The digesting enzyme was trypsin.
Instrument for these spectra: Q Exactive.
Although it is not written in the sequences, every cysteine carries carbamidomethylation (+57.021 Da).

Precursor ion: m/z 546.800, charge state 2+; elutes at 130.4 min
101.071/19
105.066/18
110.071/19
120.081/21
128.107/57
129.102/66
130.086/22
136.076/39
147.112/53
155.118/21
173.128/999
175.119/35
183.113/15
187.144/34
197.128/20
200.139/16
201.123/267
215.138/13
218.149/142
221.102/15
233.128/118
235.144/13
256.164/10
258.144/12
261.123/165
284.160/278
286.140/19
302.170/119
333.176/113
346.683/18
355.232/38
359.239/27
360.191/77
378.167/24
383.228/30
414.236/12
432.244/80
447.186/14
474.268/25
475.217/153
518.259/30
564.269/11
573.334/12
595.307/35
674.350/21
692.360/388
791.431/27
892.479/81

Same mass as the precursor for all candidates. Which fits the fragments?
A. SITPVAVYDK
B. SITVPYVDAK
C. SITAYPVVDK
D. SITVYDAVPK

Option B: SITVPYVDAK.

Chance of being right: 99%
Peak labels: y1-H2O (129.10) | y1-NH3 (130.09) | imm Y (136.08) | y1 (147.11) | a2 (173.13) | b2-H2O (183.11) | IT-CO internal (187.14) | VP internal (197.13) | y2-H2O (200.14) | b2 (201.12) | IT internal (215.14) | y2 (218.15) | PY-CO internal (233.13) | PY internal (261.12) | b3-H2O (284.16) | VDA internal (286.14) | b3 (302.17) | y3 (333.18) | y6++ (346.68) | VPY internal (360.19) | YVD internal (378.17) | b4-H2O (383.23) | y4-H2O (414.24) | y4 (432.24) | PYVD internal (475.22) | y5 (595.31) | y6-H2O (674.35) | y6 (692.36) | y7 (791.43) | y8 (892.48)